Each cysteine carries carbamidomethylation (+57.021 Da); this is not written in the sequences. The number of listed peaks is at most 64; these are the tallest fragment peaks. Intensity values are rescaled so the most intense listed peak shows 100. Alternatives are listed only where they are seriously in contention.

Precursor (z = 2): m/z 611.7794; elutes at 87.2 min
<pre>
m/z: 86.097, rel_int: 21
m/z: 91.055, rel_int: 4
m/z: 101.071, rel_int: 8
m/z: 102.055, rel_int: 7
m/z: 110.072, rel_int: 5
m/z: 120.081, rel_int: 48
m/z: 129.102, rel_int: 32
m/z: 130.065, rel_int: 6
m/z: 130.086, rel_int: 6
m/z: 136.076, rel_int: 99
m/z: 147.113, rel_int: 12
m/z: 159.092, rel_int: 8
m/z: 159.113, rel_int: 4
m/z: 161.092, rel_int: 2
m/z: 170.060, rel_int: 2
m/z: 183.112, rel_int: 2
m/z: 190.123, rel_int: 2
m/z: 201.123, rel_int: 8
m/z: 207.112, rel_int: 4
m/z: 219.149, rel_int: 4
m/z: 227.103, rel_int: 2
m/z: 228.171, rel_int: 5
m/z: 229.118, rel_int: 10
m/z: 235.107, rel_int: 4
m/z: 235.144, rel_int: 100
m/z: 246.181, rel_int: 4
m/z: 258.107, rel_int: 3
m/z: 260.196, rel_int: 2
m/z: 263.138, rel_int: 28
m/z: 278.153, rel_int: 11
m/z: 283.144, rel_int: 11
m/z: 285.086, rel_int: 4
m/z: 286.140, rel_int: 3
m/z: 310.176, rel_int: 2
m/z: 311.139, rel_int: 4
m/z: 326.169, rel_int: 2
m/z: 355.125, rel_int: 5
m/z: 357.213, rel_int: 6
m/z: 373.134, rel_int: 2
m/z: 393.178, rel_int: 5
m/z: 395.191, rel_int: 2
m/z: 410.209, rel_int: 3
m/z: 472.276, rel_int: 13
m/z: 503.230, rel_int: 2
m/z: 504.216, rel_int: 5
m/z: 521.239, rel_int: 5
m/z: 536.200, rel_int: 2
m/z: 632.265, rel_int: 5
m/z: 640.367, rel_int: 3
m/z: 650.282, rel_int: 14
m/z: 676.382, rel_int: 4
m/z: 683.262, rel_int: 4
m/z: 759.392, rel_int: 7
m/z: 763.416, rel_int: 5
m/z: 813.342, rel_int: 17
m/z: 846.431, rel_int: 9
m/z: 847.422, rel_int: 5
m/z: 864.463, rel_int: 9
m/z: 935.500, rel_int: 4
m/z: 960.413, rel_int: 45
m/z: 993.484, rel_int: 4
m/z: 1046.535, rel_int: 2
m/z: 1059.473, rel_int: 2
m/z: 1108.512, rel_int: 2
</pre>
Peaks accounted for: 147.113 (y1) | 278.153 (y2) | 393.178 (y3) | 521.239 (y4) | 650.282 (y5) | 813.342 (y6) | 960.413 (y7) | 1059.473 (y8) | 263.138 (b2) | 410.209 (b3) | 129.102 (y1-H2O) | 130.086 (y1-NH3) | 503.230 (y4-H2O) | 504.216 (y4-NH3) | 632.265 (y5-H2O) | 235.144 (a2) | 258.107 (int. EQ) | 283.144 (int. FY-CO) | 311.139 (int. FY) | 355.125 (int. EQD-H2O) | 373.134 (int. EQD) | 536.200 (int. YEQD) | 101.071 (imm(Q)) | 102.055 (imm(E)) | 120.081 (imm(F)) | 136.076 (imm(Y))
Top candidate: YVFYEQDMK
How sure: 99%
Close rivals: none in contention
PTMs: none | Chemical formula: C57H79N11O17S | Calculated monoisotopic mass: 1221.5376 Da | Precursor error: +5.4 ppm | Explained intensity: 72% | Bonds covered: 8 of 8 | From protein: NLR family CARD domain-containing protein 3 (NLRC3, Q7RTR2) | Organism: Homo sapiens | Measured neutral mass: 1221.544 Da | Residues whose order the peaks leave open: none

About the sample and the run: This one is from Homo sapiens. Recorded for this sample: material: peripheral blood mononuclear cell nuclear extract; treatment: none (nuclear proteome); extract: nuclear extract, FASP digest; method: label-free, SAX fractionation; fraction: SAX pH 5. Proteolysis: trypsin. Precursor fragmentation: HCD.